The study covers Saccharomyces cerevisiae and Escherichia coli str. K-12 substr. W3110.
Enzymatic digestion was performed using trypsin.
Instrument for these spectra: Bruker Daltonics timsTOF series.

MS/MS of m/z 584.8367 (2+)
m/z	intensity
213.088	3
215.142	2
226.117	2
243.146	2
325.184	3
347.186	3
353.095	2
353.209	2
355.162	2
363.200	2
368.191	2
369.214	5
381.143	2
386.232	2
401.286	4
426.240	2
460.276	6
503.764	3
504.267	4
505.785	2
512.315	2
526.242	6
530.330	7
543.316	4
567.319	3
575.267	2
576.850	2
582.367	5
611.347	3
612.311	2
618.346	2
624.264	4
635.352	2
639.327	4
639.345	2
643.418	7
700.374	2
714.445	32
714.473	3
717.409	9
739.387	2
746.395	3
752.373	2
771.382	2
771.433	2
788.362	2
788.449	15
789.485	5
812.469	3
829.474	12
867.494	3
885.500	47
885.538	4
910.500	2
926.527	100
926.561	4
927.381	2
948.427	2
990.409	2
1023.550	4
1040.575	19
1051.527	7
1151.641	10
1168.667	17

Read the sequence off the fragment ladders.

A neutral mass of 1167.659 Da follows from the precursor at m/z 584.8367 with charge 2+.

y ions, from the C-terminus, starting at water plus a proton (19.018):
y? 401.286: +382.268 = a gap (residues unknown)
y? 530.330: +129.044 = E
y? 643.418: +113.088 = L/I
y? 714.445: +71.027 = A
y? 829.474: +115.029 = D
y? 926.527: +97.053 = P
y? 1040.575: +114.048 = N
From the last y ion up to MH+: 128.09 = K

b series, read from the N-terminus, beginning at a proton (1.007):
b2 243.146: +242.139 = possibly E + L/I, or K + N
b? 639.345: +396.199 = a gap (residues unknown)

So far the sequence reads KNPDALE[382.268 Da], with masses in place of the unread parts. L = Leu or Ile.

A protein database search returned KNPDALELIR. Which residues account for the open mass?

LIR accounts for the 382.268 gap (calc. 382.269).
Its calculated mass is 1167.661 Da, and the precursor gives 1167.659.

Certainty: almost certain
Peak identities:
- y(3), 401.286
- y(4), 530.330
- y(5), 643.418
- y(6), 714.445
- y(7), 829.474
- y(8), 926.527
- y(9), 1040.575
- b(2), 243.146
- b(6), 639.345
- y(4)-H2O, 512.315
- y(9)-NH3, 1023.550
- b(2)-NH3, 226.117
- a(6), 611.347
- parent, 1168.667
- int. PD, 213.088